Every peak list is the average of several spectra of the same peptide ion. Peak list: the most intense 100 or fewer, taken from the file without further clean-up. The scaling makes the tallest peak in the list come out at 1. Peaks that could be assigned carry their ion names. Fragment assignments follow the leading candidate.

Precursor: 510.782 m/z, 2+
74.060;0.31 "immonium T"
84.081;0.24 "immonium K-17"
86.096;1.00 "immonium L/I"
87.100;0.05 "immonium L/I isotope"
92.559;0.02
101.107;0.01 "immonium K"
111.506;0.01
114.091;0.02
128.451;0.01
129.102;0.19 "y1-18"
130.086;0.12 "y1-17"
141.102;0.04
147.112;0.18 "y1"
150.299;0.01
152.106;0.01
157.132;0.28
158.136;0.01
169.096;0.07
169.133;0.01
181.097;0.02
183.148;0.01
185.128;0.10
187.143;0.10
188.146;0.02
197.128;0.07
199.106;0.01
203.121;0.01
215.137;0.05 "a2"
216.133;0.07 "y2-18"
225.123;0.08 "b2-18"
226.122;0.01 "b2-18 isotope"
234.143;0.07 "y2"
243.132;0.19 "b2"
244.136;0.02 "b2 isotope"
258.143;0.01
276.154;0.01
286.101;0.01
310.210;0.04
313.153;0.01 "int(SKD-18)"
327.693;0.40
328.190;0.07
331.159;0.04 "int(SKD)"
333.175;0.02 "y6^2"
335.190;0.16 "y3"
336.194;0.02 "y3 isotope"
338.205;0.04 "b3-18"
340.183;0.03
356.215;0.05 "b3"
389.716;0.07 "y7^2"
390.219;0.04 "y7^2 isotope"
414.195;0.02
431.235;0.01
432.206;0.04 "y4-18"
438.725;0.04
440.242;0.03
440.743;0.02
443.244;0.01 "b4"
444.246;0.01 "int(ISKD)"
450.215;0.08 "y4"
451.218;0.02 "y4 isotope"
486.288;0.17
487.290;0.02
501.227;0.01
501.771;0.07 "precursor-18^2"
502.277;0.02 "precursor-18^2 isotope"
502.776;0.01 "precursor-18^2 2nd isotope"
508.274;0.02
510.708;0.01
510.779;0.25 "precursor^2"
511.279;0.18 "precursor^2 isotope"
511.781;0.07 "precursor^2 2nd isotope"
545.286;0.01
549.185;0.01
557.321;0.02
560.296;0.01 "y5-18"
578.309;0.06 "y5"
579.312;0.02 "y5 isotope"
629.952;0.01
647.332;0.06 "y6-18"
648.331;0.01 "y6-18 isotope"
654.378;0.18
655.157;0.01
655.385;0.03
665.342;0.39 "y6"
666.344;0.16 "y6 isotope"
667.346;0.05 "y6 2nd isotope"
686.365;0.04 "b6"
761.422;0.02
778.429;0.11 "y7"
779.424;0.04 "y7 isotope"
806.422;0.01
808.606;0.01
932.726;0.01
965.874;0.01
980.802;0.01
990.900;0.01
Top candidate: LT[Formyl]ISKDTSK (prob. 0.70); or [Formyl]-LTISKDTSK (prob. 0.30)
The peaks do not settle the modification site.

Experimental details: Fragmentation | HCD.